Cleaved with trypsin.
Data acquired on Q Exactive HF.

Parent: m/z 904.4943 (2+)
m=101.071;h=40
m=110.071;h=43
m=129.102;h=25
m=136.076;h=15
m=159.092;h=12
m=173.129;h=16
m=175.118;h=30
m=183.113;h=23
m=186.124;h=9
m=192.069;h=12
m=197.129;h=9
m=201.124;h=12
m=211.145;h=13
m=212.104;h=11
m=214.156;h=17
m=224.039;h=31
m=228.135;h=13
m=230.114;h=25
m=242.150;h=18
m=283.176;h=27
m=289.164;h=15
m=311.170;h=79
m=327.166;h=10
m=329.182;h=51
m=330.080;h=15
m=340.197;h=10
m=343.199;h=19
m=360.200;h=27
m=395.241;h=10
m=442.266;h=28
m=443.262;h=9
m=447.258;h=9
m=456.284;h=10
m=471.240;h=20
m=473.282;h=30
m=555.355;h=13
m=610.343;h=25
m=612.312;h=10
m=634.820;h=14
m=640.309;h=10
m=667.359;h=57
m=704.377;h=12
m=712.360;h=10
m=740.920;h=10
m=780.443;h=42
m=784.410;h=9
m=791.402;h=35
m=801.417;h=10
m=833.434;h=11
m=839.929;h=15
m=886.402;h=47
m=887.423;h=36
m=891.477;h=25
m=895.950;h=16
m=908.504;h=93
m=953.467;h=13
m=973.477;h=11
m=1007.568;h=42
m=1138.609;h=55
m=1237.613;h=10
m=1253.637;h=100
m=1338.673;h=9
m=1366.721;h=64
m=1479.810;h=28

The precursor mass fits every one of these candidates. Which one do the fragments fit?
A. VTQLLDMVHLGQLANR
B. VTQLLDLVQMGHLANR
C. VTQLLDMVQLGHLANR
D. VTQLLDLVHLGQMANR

C, i.e. VTQLLDMVQLGHLANR.

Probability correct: 99%
Matched peaks: immonium Q (101.071), immonium H (110.071), a2 (173.129), y1 (175.118), b2-H2O (183.113), b2 (201.124), int. TQ-H2O (212.104), int. QL-CO (214.156), int. VQ (228.135), int. TQ (230.114), int. QL (242.150), y2 (289.164), b3-H2O (311.170), b3 (329.182), int. TQL (343.199), y3 (360.200), b4 (442.266), int. TQLL (456.284), y4 (473.282), b5 (555.355), y5 (610.343), y6 (667.359), y7 (780.443), b7 (801.417), y8-NH3 (891.477), y8 (908.504), y9 (1007.568), y10 (1138.609), y11 (1253.637), y12 (1366.721), y13 (1479.810)